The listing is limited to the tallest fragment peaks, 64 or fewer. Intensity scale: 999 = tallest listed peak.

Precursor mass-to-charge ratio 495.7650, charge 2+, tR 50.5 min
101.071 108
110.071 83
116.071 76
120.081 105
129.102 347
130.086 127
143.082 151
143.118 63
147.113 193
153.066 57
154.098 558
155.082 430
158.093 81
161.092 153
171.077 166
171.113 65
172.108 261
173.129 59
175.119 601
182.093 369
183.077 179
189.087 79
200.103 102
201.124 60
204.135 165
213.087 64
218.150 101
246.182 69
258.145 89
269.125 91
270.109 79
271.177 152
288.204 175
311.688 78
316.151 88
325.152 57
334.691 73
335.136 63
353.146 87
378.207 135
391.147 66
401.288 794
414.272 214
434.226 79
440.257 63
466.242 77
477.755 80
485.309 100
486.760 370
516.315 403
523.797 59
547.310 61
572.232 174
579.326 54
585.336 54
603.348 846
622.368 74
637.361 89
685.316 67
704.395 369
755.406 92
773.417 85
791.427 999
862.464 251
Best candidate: QASTSDLLR - 99%
Theoretical neutral mass: 989.5142 Da; Protein: Uncharacterized protein (HMPREF0397_0674, D5RBT9); Protein positions: 77-85; Taxon: Fusobacterium nucleatum; Measured neutral mass: 989.515 Da; Residues the ladder does not order: none
Fragment assignments: {"a1": 101.071, "y1-NH3": 158.093, "ST-CO internal": 161.092, "ST-H2O internal": 171.077, "a2": 172.108, "y1": 175.119, "b2-H2O": 182.093, "b2-NH3": 183.077, "ST internal": 189.087, "b2": 200.103, "b3-H2O": 269.125, "b3-NH3": 270.109, "y2-NH3": 271.177, "y2": 288.204, "SDL internal": 316.151, "STSD internal": 391.147, "y3": 401.288, "prec-H2O²⁺": 486.760, "y4": 516.315, "b6-H2O": 572.232, "y5-H2O": 585.336, "y5": 603.348, "b7-H2O": 685.316, "y6": 704.395, "y7-H2O": 773.417, "y7": 791.427, "y8": 862.464}

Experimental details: The sample derives from Fusobacterium nucleatum subsp. nucleatum ATCC 23726. Conditions of this sample: strain: ATCC 23726; material: cells; genome: NZ_CP028109.1. The protease here was trypsin. Mass spectrometer Orbitrap Fusion, fragmentation HCD.